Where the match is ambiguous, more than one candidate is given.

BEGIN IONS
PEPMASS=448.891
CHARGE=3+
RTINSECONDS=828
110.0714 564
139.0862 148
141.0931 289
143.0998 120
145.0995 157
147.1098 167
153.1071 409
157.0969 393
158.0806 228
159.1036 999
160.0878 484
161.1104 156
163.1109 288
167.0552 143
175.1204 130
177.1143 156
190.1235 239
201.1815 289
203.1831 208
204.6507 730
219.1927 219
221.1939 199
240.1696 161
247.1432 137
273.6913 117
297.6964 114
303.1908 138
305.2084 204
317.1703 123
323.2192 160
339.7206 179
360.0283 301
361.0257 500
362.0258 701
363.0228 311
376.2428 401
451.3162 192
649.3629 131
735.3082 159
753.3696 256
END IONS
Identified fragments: 175.1204 y1 +R | 735.3082 y6 | 376.2428 b1 +[+304.2054]-A | 110.0714 imm H
Best match: [+304.2054]-APHPTDC[+57.0215]SR
P(correct): 0.25
Runners-up: none
Neutral mass: 1343.651 Da

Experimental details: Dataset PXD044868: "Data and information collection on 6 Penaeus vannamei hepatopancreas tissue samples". Biological source: Penaeus vannamei. Sample details: material: hepatopancreas; treatment: white spot syndrome virus infection; time: 12 h post infection. The protein sample was treated with trypsin for digestion. Instrument = Q Exactive HF.